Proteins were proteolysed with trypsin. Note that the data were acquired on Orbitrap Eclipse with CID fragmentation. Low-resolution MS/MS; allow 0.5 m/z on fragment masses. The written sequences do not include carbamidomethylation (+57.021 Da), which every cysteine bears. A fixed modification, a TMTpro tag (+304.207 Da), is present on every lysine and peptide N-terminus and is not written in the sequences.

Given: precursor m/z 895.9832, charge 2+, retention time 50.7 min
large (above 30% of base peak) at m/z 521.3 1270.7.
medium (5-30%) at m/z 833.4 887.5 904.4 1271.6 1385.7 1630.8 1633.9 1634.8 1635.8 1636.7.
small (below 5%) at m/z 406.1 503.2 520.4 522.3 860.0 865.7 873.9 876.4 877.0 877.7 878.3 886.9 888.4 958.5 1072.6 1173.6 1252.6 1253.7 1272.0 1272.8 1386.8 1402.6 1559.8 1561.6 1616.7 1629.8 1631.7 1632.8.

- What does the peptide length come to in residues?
  It has 14 residues.

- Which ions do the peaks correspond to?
  1270.7 is y12; 521.3 is b2; 1271.6 is y12 isotope; 833.4 is b5; 904.4 is b6; 958.5 is y9; 1072.6 is y10; 1253.7 is y12-NH3; 886.9 is prec-H2O++; 503.2 is b2-H2O; 1252.6 is y12-H2O; 522.3 is b2 isotope

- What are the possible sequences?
  * TDPTNAPSQSVLTR, high

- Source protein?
  N-acetyltransferase domain-containing protein (KY5_3653, A0A291QAF4), residues 325 to 338.

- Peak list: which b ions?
  b2, b5 and b6.

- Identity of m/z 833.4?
  The ion at m/z 833.4 is b5, corresponding to the first 5 residues (TDPTN), charge 1+.